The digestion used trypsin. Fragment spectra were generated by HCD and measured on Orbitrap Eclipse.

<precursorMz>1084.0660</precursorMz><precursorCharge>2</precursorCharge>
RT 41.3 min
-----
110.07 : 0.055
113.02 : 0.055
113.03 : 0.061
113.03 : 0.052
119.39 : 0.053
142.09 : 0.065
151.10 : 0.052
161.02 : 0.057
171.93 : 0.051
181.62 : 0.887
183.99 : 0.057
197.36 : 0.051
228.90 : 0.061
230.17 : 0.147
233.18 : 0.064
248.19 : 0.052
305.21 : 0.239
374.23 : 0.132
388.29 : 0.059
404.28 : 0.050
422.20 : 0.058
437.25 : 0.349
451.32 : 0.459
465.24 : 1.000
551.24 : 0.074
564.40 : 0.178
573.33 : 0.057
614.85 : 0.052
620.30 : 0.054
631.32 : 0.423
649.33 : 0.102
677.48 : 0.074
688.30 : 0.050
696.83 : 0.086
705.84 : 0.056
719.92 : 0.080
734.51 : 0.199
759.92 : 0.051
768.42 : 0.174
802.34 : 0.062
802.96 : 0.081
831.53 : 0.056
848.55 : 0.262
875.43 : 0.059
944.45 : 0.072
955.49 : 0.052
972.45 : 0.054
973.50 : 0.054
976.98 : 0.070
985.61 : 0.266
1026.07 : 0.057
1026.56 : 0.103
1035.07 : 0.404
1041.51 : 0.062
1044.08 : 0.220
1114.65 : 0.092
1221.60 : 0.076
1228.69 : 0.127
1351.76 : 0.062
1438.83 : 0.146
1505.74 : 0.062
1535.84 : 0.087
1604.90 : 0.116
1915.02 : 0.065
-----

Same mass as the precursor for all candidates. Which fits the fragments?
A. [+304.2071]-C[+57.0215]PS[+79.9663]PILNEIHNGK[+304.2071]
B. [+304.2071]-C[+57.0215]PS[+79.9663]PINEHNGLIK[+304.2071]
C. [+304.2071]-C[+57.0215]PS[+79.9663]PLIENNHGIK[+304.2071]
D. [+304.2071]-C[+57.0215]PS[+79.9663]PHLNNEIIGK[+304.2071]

Best fit: B
The number of matched b and y ions is 6 for A, 12 for B, 7 for C and 5 for D.

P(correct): 99%
Matched peaks: immonium H = 110.07, whole tag = 305.21, a(1) = 437.25, y(1) = 451.32, b(1) = 465.24, y(2) = 564.40, y(8)++ = 614.85, b(3)-H3PO4 = 631.32, y(3) = 677.48, b(10)-H3PO4++ = 696.83, y(10)++ = 719.92, y(4) = 734.51, y(12)-H3PO4++ = 802.96, y(5)-NH3 = 831.53, y(5) = 848.55, b(6)-H3PO4 = 955.49, y(6) = 985.61, precursor-H3PO4++ = 1035.07, y(7) = 1114.65, b(8)-H3PO4 = 1221.60, y(8) = 1228.69, y(10) = 1438.83, b(11)-H3PO4 = 1505.74, y(12)-H3PO4 = 1604.90